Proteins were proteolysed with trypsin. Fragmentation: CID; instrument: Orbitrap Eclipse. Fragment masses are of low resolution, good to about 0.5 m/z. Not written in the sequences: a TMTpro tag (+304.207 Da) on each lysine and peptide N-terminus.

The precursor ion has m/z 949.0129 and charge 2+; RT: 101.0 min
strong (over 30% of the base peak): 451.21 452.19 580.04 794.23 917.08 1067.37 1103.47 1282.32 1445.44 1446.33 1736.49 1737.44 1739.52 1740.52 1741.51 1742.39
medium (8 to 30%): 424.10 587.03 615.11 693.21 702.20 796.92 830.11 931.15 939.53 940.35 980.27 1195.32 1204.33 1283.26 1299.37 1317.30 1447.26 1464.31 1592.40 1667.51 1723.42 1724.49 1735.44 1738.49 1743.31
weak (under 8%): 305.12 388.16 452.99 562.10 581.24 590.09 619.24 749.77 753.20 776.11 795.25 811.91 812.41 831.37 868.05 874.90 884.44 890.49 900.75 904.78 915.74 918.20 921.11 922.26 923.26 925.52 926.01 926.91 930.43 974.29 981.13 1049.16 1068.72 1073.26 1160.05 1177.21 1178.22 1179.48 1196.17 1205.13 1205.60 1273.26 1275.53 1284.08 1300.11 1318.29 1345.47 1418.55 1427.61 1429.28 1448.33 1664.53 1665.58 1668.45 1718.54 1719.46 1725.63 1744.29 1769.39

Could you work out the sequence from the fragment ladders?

The precursor, m/z 949.0129 with charge state 2+, has neutral mass 1896.011 Da.

y series, C-terminal end first, starting from the mass of water plus a proton (19.018):
y1 451.21: +432.19 = K(+304.21)
y2 580.04: +128.83 = E
y3 693.21: +113.17 = L/I
y4 794.23: +101.02 = T
y5 923.26: +129.03 = E
y6 980.27: +57.01 = G
y7 1067.37: +87.10 = S
y8 1195.32: +127.95 = Q
y9 1282.32: +87.00 = S
y10 1445.44: +163.12 = Y
Last y ion to MH+: 451.58 = F with the terminal +304.21

b ladder as read from the N-terminus, with a proton (1.007) as the base:
b2 615.11: +614.10 = possibly F + Y, or M(+15.99) + Y, after taking off the terminal +304.21
b3 702.20: +87.09 = S
b4 830.11: +127.91 = Q
b5 917.08: +86.97 = S
b6 974.29: +57.21 = G
b7 1103.47: +129.18 = E
b8 1204.33: +100.86 = T
b9 1317.30: +112.97 = L/I
b10 1446.33: +129.03 = E
The gap from the last b ion to the whole peptide (MH+, less water) is 432.68, which corresponds to K(+304.21)

Peptide: FYSQSGETLEK | calculated mass: 1896.013 Da. The mass differences alone cannot distinguish L from I.

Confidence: confident, 99%
Labelled peaks: 451.21 is y1, 580.04 is y2, 693.21 is y3, 794.23 is y4, 923.26 is y5, 980.27 is y6, 1067.37 is y7, 1195.32 is y8, 1282.32 is y9, 1445.44 is y10, 615.11 is b2, 702.20 is b3, 830.11 is b4, 917.08 is b5, 974.29 is b6, 1103.47 is b7, 1204.33 is b8, 1317.30 is b9, 1446.33 is b10, 562.10 is y2-18, 776.11 is y4-18, 1049.16 is y7-18, 1427.61 is y10-18, 1299.37 is b9-18, 1429.28 is b10-17, 424.10 is a1, 587.03 is a2, 939.53 is prec-18^2+, 795.25 is y4 iso1, 918.20 is b5 iso1, 981.13 is y6 iso1, 1196.17 is y8 iso1, 1205.13 is b8 iso1, 1283.26 is y9 iso1, 1318.29 is b9 iso1, 1447.26 is b10 iso1